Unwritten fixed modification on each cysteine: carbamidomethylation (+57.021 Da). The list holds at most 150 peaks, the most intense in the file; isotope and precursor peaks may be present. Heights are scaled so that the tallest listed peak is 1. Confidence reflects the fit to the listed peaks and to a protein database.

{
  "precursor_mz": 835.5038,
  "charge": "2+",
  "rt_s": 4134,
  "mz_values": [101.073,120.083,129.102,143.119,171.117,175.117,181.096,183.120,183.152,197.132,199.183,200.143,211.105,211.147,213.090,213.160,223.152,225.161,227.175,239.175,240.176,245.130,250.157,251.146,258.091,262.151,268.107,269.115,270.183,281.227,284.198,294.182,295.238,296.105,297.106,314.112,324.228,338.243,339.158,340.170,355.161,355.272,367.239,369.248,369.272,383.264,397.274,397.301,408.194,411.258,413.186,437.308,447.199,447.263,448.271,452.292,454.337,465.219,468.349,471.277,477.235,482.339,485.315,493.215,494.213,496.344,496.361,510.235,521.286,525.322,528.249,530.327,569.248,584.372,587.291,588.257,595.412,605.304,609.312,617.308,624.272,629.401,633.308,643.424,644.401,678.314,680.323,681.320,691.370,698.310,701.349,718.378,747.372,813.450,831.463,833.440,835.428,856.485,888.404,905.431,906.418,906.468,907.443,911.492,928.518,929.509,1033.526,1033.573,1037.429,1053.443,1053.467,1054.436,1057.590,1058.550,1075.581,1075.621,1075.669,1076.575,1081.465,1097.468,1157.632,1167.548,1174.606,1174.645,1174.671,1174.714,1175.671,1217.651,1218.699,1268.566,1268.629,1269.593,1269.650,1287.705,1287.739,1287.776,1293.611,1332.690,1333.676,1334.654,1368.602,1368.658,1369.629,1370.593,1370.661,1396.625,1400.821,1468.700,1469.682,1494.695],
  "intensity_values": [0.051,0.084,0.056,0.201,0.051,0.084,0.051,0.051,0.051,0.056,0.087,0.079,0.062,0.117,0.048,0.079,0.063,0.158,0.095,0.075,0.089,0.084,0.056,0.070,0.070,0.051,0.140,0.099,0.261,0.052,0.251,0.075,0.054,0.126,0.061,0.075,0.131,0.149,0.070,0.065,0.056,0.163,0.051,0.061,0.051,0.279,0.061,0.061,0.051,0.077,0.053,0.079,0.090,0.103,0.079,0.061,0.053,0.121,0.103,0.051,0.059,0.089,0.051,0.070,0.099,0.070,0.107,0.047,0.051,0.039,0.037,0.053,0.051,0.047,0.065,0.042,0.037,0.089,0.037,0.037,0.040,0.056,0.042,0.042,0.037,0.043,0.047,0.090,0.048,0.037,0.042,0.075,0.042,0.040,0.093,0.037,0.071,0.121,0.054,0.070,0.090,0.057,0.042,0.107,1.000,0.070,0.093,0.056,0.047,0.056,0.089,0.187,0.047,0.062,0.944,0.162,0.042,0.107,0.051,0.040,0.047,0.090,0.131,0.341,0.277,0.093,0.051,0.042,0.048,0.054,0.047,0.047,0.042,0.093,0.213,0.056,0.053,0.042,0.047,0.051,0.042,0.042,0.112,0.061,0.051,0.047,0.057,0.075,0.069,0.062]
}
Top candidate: VGLLLVFPLIQSQSR
Conf.: very strong
Modified residues: none
Theoretical neutral mass: 1668.9927 Da
Explained intensity: 34%
Cleavages seen: 11 of 14
Species: Mus musculus
Stretches of unproven order: V1-L3, S12-Q13
Peaks accounted for: 120.08 is Imm-F, 129.10 is a2, 175.12 is y1, 262.15 is y2, 270.18 is b3, 324.23 is int. PLI, 383.26 is b4, 468.35 is a5, 477.24 is y4, 496.34 is b5, 587.29 is y5-H2O, 595.41 is b6, 605.30 is y5, 701.35 is y6-NH3, 718.38 is y6, 813.45 is y7-H2O, 831.46 is y7, 911.49 is y8-NH3, 928.52 is y8, 1057.59 is y9-H2O, 1058.55 is y9-NH3, 1075.58 is y9, 1076.58 is y9 isotope, 1157.63 is y10-NH3, 1174.65 is y10, 1287.74 is y11, 1400.82 is y12

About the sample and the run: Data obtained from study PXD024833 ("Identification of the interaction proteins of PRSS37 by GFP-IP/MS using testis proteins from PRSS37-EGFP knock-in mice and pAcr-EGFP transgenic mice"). The sample was sourced from Mus musculus. Digestion protease: trypsin. The mass spectrometer used for acquisition was TripleTOF 5600.